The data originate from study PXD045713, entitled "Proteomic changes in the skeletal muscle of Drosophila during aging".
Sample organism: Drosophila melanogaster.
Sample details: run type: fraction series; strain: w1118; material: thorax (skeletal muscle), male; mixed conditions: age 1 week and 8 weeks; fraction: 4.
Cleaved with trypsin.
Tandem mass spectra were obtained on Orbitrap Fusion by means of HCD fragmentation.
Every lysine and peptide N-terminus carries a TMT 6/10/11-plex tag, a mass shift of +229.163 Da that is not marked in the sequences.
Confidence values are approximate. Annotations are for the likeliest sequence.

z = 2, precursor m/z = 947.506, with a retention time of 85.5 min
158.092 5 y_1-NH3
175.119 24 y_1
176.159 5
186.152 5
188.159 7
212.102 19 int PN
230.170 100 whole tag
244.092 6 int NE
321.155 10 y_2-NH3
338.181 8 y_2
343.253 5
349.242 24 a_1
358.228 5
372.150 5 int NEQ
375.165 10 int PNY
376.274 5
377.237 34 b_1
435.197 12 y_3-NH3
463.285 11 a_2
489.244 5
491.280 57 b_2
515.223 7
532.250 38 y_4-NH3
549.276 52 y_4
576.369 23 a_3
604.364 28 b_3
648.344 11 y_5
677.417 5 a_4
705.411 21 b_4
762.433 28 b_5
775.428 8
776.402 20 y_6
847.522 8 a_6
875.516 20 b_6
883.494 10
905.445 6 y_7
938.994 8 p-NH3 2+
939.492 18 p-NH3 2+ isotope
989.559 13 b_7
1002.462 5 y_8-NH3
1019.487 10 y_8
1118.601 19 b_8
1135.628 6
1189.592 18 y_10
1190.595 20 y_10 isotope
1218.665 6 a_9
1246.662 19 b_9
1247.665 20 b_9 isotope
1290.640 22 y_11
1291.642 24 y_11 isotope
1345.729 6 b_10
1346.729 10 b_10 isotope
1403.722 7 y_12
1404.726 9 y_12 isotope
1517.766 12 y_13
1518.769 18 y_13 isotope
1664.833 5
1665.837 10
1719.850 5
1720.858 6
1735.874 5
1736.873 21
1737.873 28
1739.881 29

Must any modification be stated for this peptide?
Modifications to report: none.

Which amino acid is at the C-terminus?
Arginine, written R.

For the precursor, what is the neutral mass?
1892.997 Da = 2 × (m/z − 1.00728).

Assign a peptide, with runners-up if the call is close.
FNLTGLNEQVPNYR (prob. 0.99)

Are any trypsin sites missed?
Missed cleavages: none.

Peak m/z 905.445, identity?
For m/z 905.445, the assignment is y_7: the last 7 residues (EQVPNYR), charge 1+.

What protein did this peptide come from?
Casein kinase II subunit beta (CkIIbeta, P08182), residues 34 to 47 (not unique: other genes encoding it, 1).